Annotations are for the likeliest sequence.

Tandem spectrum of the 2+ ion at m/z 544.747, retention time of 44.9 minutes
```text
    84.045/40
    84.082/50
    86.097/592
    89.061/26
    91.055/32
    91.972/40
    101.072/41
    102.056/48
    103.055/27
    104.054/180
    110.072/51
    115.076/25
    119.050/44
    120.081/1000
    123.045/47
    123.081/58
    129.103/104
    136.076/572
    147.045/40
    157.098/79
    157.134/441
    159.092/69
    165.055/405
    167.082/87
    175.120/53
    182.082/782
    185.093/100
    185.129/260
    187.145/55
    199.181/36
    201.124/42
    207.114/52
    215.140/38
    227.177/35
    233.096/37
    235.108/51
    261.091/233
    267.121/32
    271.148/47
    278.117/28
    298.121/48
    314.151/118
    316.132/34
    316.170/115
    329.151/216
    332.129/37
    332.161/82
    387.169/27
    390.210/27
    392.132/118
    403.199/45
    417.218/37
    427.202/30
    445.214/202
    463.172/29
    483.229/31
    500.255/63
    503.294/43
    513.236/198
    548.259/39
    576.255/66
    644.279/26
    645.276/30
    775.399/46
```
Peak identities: 84.045 [imm. E-H2O]; 86.097 [imm. L/I]; 102.056 [imm. E]; 104.054 [imm. M]; 120.081 [imm. F]; 136.076 [imm. Y]; 157.098 [int. PS-CO]; 157.134 [a2]; 167.082 [int. PS-H2O]; 182.082 [y1]; 185.093 [int. PS]; 185.129 [b2]; 207.114 [int. SF-CO]; 233.096 [int. ME-CO]; 235.108 [int. SF]; 261.091 [int. ME]; 298.121 [int. MPS-H2O]; 314.151 [int. PSF-H2O]; 316.132 [int. MPS]; 316.170 [b3]; 329.151 [y2]; 332.161 [int. PSF]; 392.132 [int. MEM]; 417.218 [a4]; 427.202 [b4-H2O]; 445.214 [b4]; 513.236 [y4]; 548.259 [a5]; 576.255 [b5]; 644.279 [y5]
Peptide matches:
#1 AIMEMPSFY	0.99
Modifications: none
Molecular formula: C50H73N9O14S2
Explained intensity: 77%
Bonds covered: 6 of 8
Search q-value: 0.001
Protein: Double-stranded RNA-specific adenosine deaminase (ADAR, P55265)
Protein's organism: Homo sapiens
Observed mass: 1087.479 Da
Peptide ends: one end was not made by the enzyme

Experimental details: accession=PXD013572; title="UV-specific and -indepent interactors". The material is from Homo sapiens. Digestion was done with trypsin. Run on Q Exactive, fragmented with HCD.